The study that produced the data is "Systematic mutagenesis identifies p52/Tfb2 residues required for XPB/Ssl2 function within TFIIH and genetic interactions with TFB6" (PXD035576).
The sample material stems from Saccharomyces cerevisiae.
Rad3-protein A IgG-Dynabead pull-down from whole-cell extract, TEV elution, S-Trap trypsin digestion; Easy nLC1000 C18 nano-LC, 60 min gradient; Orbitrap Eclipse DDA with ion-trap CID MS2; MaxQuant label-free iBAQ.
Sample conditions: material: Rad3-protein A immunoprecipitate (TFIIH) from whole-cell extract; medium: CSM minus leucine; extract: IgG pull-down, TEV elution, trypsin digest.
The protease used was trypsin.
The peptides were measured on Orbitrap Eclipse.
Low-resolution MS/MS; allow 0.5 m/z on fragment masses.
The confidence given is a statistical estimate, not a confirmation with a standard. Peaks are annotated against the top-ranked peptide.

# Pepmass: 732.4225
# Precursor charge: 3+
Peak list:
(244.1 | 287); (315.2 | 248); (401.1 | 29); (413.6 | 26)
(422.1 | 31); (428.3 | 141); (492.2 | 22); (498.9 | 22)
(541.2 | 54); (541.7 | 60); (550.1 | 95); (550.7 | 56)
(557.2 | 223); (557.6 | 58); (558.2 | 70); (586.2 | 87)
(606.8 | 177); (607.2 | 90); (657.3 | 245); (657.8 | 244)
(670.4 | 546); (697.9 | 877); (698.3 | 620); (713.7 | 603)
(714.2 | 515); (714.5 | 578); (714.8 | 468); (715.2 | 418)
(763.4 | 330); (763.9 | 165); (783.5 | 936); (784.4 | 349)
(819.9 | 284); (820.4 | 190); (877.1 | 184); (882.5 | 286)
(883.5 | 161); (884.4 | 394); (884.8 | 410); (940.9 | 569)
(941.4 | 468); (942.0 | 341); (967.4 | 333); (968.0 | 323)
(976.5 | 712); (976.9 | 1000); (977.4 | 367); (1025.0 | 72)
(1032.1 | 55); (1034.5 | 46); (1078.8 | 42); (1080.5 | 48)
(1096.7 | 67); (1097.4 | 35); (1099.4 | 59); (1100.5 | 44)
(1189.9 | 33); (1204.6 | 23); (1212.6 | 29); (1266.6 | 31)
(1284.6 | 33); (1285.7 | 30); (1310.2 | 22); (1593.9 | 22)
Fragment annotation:
244.1 y2
315.2 y3
428.3 y4
492.2 y9^2
541.2 b10-H2O^2
550.1 b10^2
557.2 y5
586.2 b5
606.8 b11^2
657.3 b12^2
670.4 y6
697.9 y13^2 or b13-H2O^2
763.4 b14^2
783.5 y7
784.4 y7 isotope
819.9 b15^2
882.5 y8
883.5 y8 isotope
884.8 b16^2
940.9 b17^2
976.9 b18^2
1034.5 y19^2
1096.7 y10
1099.4 b10
1100.5 b10 isotope
1212.6 b11
First choice: KQVTEESPSLLTVIIEIAPK
Confidence in the match: secure, 99%
Runners-up: none close
Modified residues: none
Formula: C99H171N23O32
Precursor mass error: -0.2 ppm
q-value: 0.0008
Protein: General transcription and DNA repair factor IIH subunit TFB4 (TFB4, Q12004)
Protein's organism: Saccharomyces cerevisiae
Residues whose order the peaks leave open: Q2-E5, E6-L10, P19-K20